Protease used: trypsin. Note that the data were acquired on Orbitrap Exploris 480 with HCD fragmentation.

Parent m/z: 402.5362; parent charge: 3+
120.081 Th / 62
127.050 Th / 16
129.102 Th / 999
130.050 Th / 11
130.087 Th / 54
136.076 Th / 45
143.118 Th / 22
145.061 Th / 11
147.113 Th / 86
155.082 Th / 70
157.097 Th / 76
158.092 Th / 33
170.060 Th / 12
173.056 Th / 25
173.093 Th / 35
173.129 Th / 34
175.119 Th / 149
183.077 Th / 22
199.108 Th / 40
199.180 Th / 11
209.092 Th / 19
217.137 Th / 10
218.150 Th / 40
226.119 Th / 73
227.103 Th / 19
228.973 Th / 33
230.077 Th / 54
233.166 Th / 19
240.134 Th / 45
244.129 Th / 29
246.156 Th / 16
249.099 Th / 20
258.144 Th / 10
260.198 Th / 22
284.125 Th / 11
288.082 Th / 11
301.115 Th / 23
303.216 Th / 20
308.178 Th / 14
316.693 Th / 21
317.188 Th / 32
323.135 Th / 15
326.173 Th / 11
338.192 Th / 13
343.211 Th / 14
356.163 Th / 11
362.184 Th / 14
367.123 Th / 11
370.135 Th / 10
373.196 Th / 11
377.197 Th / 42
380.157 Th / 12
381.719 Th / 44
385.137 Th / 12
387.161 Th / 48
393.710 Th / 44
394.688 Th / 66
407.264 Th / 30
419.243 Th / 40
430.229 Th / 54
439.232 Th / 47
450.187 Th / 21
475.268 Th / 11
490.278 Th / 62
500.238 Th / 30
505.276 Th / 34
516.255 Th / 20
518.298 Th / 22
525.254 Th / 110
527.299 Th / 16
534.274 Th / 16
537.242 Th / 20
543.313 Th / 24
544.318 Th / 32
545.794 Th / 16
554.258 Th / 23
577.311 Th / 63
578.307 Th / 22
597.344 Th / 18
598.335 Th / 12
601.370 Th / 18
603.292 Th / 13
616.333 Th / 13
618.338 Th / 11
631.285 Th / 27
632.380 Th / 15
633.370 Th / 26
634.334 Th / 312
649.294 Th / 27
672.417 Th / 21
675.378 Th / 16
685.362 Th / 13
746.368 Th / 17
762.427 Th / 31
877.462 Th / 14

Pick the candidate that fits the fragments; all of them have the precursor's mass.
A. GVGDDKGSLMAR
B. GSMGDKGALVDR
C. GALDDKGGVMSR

Answer A: GVGDDKGSLMAR.

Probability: 99%
Peak assignments:
129.102: a2+
634.334: y6+
175.119: y1+
525.254: y10++
157.097: b2+
577.311: y5+
490.278: y4+
430.229: y8-H2O++
439.232: y8++
240.134: internal GSL-H2O
381.719: y7++
377.197: y3+
158.092: y1-NH3+
762.427: y7+
244.129: internal DK
173.056: internal GD
554.258: b6-H2O+
246.156: y2+
127.050: internal GS-H2O
877.462: y8+
288.082: internal GDD
145.061: internal GS
258.144: internal GSL